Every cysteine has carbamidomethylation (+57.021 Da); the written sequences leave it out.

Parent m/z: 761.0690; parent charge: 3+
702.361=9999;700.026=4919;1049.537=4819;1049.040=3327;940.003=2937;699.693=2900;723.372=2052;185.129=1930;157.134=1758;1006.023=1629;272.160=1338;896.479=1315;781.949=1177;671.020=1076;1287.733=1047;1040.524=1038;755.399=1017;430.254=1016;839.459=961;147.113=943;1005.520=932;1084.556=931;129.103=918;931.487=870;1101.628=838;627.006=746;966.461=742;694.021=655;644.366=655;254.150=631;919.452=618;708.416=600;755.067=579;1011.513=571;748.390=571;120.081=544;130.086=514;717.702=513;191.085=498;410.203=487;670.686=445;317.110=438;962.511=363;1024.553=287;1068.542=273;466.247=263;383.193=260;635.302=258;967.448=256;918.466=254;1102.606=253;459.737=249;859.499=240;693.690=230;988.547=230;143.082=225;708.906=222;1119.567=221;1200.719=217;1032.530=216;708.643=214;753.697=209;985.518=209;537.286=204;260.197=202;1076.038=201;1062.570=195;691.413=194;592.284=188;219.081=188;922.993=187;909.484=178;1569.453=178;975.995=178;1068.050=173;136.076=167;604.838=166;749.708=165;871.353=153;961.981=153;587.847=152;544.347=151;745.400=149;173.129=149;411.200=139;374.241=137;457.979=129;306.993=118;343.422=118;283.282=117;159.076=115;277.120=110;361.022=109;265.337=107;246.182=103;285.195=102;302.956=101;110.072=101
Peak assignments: 147.113 y1, 260.197 y2, 374.241 y3, 859.499 y7, 430.254 y7 2+, 988.547 y8, 1101.628 y9, 1287.733 y11, 644.366 y11 2+, 708.416 y12 2+, 781.949 y13 2+, 839.459 y14 2+, 896.479 y15 2+, 940.003 y16 2+, 1005.520 y17 2+, 670.686 y17 3+, 1049.040 y18 2+, 699.693 y18 3+, 1084.556 y19 2+, 723.372 y19 3+, 185.129 b2, 272.160 b3, 1011.513 b18 2+, 1068.050 b19 2+, 129.103 y1-H2O, 130.086 y1-NH3, 931.487 y16-NH3 2+, 1040.524 y18-NH3 2+, 1076.038 y19-NH3 2+, 254.150 b3-H2O, 157.134 a2, 755.067 precursor-H2O 3+, 755.399 precursor-NH3 3+, 159.076 int(AS), 191.085 int(SM-CO), 219.081 int(SM), 317.110 int(SND), 120.081 immonium F, 700.026 y18 3+ M+1, 1006.023 y17 2+ M+1, 1049.537 y18 2+ M+1
Leading candidate: LASMSNDFKSVLEVRTENLK, probability 0.99
Modifications: none | Monoisotopic mass: 2280.1784 Da | Share of listed intensity explained: 66% | Cleavages seen: 15 of 19 | Protein match: Syntaxin-5 (STX5, Q13190) | Order not shown by the fragments: S10-V11, V14-E17

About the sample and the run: In terms of species, the sample is from Homo sapiens. The digest was prepared with trypsin. Fragmentation: HCD.